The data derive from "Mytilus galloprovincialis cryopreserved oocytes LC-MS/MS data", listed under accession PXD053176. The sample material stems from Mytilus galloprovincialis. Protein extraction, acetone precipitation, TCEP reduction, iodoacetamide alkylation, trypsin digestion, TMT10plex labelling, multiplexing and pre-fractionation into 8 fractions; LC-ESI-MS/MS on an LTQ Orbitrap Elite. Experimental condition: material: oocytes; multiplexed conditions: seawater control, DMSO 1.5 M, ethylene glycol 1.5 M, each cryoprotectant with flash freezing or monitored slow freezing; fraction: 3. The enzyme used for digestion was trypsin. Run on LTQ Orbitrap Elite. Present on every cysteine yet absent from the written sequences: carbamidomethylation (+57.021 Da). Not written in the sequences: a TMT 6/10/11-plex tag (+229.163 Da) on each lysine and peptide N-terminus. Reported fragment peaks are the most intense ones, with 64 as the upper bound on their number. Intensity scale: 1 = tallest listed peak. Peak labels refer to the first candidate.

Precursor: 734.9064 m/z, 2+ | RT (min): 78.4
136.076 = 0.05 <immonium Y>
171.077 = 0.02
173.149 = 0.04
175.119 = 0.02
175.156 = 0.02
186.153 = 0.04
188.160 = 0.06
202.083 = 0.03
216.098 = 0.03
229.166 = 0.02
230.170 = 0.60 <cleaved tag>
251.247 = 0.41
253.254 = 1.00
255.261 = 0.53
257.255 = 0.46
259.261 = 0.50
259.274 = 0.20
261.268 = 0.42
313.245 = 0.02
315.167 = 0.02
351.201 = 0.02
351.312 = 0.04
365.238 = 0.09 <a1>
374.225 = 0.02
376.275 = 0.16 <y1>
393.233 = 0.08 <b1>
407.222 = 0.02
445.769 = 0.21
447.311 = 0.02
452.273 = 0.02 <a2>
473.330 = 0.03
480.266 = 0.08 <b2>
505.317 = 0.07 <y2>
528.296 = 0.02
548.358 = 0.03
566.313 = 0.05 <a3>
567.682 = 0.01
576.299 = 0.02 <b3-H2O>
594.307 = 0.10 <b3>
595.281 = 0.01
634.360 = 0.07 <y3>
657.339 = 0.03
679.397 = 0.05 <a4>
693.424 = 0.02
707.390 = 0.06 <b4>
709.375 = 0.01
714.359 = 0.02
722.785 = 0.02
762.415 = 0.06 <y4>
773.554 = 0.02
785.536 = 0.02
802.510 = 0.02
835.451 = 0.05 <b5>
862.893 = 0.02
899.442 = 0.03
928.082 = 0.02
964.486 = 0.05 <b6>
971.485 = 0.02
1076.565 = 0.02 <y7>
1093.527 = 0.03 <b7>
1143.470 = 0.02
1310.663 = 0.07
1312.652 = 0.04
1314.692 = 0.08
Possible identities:
  YSNLQEEK [0.99]
Modifications: only the fixed ones | Precursor error: +0.5 ppm | Cleavages seen: 7 of 7 | From protein: Kinesin-like protein (MGAL_10B024653, A0A8B6BFX3) | Protein's organism: Mytilus galloprovincialis | Observed mass: 1467.798 Da | Residues the ladder does not order: none